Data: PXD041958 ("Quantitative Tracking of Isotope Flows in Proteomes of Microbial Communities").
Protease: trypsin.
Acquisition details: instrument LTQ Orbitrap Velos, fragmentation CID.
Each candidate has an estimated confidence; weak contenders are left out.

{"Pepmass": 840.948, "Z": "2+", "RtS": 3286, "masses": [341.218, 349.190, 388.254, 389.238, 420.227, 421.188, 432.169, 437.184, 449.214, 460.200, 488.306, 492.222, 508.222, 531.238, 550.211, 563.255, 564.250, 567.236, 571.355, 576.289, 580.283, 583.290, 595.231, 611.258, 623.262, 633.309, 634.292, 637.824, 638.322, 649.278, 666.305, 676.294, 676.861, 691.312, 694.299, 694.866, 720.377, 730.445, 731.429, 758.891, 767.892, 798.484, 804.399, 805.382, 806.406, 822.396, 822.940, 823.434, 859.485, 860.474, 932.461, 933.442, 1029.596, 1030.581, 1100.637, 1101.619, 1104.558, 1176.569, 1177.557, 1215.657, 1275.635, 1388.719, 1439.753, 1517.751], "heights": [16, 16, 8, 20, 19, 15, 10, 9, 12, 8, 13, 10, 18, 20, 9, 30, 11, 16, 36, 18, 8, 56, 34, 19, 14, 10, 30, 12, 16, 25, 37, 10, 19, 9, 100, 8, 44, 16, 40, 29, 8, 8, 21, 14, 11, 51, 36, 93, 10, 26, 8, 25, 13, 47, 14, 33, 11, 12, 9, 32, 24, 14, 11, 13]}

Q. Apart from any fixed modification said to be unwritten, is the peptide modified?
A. Yes: deamidation on Q15.

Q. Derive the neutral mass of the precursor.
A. Computed: 1679.881 Da. Method: (m/z − 1.00728) × 2.

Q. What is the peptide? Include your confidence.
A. {"QISHNAGLEGSVVLQ[Deamidated]K": "90%"}

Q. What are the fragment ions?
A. {"389.238": "y3", "449.214": "b4-NH3", "488.306": "y4", "563.255": "b5-NH3", "580.283": "b5", "633.309": "b6-H2O", "634.292": "b6-NH3", "637.824": "b13-H2O 2+", "638.322": "b13-NH3 2+", "676.861": "y13 2+", "691.312": "b7-NH3", "694.866": "b14-NH3 2+", "720.377": "y14 2+", "731.429": "y7", "758.891": "b15-H2O 2+", "767.892": "b15 2+", "804.399": "b8-NH3", "860.474": "y8", "932.461": "b9-H2O", "933.442": "b9-NH3", "1030.581": "y10", "1101.619": "y11", "1176.569": "b12-NH3", "1215.657": "y12", "1275.635": "b13-NH3", "1388.719": "b14-NH3", "1439.753": "y14", "1517.751": "b15-NH3"}